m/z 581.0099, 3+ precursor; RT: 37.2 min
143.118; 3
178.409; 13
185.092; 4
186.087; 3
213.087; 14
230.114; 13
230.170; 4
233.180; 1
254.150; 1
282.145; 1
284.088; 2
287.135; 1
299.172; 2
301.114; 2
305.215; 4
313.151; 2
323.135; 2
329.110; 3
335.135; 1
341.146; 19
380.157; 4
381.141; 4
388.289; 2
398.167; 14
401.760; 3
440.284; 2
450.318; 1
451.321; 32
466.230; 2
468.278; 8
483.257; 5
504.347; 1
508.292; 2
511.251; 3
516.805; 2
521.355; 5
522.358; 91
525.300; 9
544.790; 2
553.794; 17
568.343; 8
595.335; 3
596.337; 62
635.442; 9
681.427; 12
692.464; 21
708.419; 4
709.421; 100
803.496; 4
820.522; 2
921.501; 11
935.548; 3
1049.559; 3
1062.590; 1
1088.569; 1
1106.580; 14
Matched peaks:
ion	m/z
y1 +K[TMTpro]	451.321
y2 +A	522.358
y3 +I	635.442
y4 +G	692.464
y5 +Q	820.522
y6 +D	935.548
y7++ +P	516.805
b1 +[TMTpro]-Y	468.278
b2 +G	525.300
b3 +A	596.337
b4 +L	709.421
b6 +PD	921.501
b7 +Q	1049.559
b8 +G	1106.580
y2-H2O	504.347
y5-NH3	803.496
y7-NH3++	508.292
b8-H2O	1088.569
a1	440.284
a3	568.343
a4	681.427
internal PD-CO	185.092
internal QG	186.087
internal PD	213.087
internal QGI	299.172
internal DQG	301.114
internal PDQ	341.146
internal PDQG	398.167
internal PDQGI	511.251
tag ion	305.215
Suggested sequence: [TMTpro]-YGALPDQGIAK[TMTpro] - 0.99
Modifications: a TMTpro tag on the N-terminus and a TMTpro tag on K11 | Formula: C67[13C]14H131N15[15N]4O22 | Theoretical neutral mass: 1740.0067 Da | Share of listed intensity explained: 82% | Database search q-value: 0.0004 | Taxon: Homo sapiens | Precursor neutral mass: 1740.008 Da

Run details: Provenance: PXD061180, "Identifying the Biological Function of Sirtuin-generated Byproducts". Source organism: Homo sapiens. Sample conditions: strain: HCT116; material: cell lysate; extract: soluble fraction after 48-58 °C heat gradient; multiplexed treatments: water control, O-acetyl-ADP-ribose, ADP-ribose, nicotinamide, NAD, AMP (1 mM each). The proteins had been digested by trypsin. Instrument: Orbitrap Fusion Lumos; fragmentation: HCD.